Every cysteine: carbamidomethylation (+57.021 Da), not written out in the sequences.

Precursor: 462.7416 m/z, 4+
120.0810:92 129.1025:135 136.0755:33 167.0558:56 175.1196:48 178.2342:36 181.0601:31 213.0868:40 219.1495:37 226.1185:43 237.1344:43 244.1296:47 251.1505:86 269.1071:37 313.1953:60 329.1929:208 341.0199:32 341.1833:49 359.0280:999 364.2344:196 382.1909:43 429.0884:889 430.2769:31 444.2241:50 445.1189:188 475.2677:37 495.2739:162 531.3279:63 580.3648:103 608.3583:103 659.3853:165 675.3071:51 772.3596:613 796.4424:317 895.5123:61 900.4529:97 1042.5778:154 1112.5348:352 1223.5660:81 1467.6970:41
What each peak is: y1+ 175.12, y3+ 329.19, PDK internal 341.18, b3+ 364.23, LHM internal 382.19, y4+ 444.22, b4+ 495.27, a5+ 580.36, b5+ 608.36, y7+ 675.31, y8+ 772.36, y9+ 900.45, y11+ 1112.53, y12-NH3+ 1223.57, y14-NH3+ 1467.70
Call: LLHMLQPDKPGSSN[Deamidated]GPR
Assignment confidence: 0.98
Other candidates: none in contention
Molecular formula: C79H130N24O25S | Theoretical neutral mass: 1846.9360 Da | Share of listed intensity explained: 37% | Backbone bonds with an ion: 10 of 16

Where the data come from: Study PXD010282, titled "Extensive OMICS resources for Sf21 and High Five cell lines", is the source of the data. Species in the dataset: Spodoptera frugiperda and Trichoplusia ni. Sample details: strain: High Five; material: cells; extract: tryptic peptides, high pH reversed-phase prefractionated; method: MaxQuant Andromeda peak list, HCD FTMS. The protease here was trypsin. Peaks come from MaxQuant's processed lists, in which most multiply charged fragments are given as 1+.